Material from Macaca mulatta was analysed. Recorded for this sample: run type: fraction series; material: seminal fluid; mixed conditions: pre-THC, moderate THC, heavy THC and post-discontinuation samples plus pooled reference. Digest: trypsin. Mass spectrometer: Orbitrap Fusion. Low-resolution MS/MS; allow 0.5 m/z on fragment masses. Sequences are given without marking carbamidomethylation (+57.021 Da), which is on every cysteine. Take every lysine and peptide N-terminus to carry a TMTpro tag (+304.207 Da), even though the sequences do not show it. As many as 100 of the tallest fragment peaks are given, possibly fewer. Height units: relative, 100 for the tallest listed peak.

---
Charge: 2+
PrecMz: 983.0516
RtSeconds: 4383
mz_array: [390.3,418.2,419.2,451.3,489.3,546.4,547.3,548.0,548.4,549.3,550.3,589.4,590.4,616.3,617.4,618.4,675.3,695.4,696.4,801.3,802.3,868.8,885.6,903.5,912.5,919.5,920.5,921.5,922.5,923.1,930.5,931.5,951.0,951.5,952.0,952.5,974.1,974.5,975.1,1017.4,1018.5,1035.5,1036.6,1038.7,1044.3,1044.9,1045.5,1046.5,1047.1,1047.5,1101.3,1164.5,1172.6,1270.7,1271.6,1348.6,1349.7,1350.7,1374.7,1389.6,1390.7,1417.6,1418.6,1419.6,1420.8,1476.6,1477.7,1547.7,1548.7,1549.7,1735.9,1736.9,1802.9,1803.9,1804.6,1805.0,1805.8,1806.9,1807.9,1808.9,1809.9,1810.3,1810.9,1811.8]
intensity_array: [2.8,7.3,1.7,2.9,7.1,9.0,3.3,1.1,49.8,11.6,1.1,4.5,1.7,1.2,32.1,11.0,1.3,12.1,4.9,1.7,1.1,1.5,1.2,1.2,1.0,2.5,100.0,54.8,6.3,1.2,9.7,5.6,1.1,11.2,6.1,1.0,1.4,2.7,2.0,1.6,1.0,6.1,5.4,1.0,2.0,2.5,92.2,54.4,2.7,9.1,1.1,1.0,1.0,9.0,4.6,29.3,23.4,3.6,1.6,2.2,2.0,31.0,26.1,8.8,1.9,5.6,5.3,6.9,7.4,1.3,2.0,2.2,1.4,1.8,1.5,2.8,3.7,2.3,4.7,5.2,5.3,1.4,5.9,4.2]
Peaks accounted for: 390.3 a1, 418.2 b1, 419.2 b1 isotope, 451.3 y1, 489.3 b2, 546.4 b3, 547.3 b3 isotope, 548.4 y2, 549.3 y2 isotope, 589.4 a4, 617.4 b4, 618.4 b4 isotope, 695.4 y3, 912.5 b7-H2O, 920.5 y5, 921.5 y5 isotope, 930.5 b7, 931.5 b7 isotope, 1035.5 y6, 1045.5 b8, 1046.5 b8 isotope, 1270.7 b10, 1271.6 b10 isotope, 1348.6 y9, 1349.7 y9 isotope, 1389.6 a11, 1417.6 b11, 1418.6 b11 isotope, 1476.6 y11, 1477.7 y11 isotope, 1547.7 y12, 1548.7 y12 isotope
Potential peptides:
* LAGAPSEDPQFPK, probability 0.99
Modified residues: only the fixed ones; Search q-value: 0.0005; Residues whose order the peaks leave open: P5-E7, P9-Q10